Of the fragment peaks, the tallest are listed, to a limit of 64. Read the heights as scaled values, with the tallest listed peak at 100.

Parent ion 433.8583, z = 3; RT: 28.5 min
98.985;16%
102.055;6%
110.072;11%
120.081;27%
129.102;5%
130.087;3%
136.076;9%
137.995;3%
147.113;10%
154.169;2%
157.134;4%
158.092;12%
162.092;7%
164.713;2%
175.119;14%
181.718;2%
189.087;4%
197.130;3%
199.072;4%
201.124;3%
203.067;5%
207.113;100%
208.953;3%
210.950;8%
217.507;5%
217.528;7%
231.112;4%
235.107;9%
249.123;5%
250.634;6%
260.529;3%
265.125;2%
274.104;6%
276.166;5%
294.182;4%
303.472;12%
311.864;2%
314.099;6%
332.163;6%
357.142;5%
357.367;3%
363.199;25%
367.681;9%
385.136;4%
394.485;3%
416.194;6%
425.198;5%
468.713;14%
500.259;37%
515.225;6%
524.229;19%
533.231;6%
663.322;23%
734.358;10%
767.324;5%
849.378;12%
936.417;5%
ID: SFESDAYHSTR (99%)
Chemical formula: C55H78N16O21; Explained intensity: 72%; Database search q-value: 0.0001; Protein: LD24696p (Ar4, Q7JVH6); Position in protein: 26-36; Protein's organism: Drosophila melanogaster; Observed mass: 1298.553 Da; Stretches of unproven order: S1-F2
Annotation:
98.985;16% none
102.055;6% imm(E)
110.072;11% imm(H)
120.081;27% imm(F)
129.102;5% none
130.087;3% none
136.076;9% imm(Y)
137.995;3% none
147.113;10% none
154.169;2% none
157.134;4% none
158.092;12% y1-NH3
162.092;7% none
164.713;2% none
175.119;14% y1
181.718;2% none
189.087;4% internal-ST
197.130;3% none
199.072;4% none
201.124;3% none
203.067;5% internal-SD
207.113;100% a2
208.953;3% none
210.950;8% none
217.507;5% none
217.528;7% none
231.112;4% none
235.107;9% b2
249.123;5% none
250.634;6% y4^2+
260.529;3% none
265.125;2% none
274.104;6% internal-SDA
276.166;5% y2
294.182;4% none
303.472;12% none
311.864;2% none
314.099;6% none
332.163;6% y5^2+
357.142;5% none
357.367;3% none
363.199;25% y3
367.681;9% y6^2+
385.136;4% none
394.485;3% none
416.194;6% y7-H2O^2+
425.198;5% y7^2+
468.713;14% y8^2+
500.259;37% y4
515.225;6% none
524.229;19% y9-H2O^2+
533.231;6% y9^2+
663.322;23% y5
734.358;10% y6
767.324;5% none
849.378;12% y7
936.417;5% y8

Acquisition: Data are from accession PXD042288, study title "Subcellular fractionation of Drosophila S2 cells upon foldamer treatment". The biological source of the sample is Drosophila melanogaster. The sample: material: cultured cells; medium: Schneider's Drosophila medium; time: 48 h. The peptides result from digestion with trypsin. Which instrument and fragmentation? Q Exactive HF and HCD.